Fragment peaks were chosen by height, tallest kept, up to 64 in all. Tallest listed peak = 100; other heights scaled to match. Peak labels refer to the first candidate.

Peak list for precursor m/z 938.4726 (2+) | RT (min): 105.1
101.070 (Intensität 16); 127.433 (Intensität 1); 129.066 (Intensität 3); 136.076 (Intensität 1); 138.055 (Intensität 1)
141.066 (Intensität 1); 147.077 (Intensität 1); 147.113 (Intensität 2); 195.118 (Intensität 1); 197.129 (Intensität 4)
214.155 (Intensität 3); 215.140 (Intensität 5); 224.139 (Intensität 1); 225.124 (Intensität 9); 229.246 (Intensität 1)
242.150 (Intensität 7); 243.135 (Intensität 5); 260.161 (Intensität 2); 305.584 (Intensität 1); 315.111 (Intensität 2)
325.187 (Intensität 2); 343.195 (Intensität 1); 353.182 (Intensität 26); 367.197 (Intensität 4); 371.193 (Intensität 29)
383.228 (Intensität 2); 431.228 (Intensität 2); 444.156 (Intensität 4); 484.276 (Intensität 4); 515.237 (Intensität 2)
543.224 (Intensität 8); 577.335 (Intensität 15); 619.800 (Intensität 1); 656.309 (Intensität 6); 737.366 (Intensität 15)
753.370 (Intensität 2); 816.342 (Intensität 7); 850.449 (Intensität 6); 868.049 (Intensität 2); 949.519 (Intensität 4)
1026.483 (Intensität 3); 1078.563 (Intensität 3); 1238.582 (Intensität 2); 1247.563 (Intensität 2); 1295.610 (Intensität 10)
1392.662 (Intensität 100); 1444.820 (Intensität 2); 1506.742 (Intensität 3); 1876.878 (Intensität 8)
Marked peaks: none
Possible peptides: no reliable match
Observed mass: 1874.931 Da

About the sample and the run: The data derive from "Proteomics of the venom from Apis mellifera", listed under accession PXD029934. The sample material stems from Apis mellifera. Sample details: material: crude venom. The digest was prepared with trypsin. Instrument of acquisition: Q Exactive HF-X.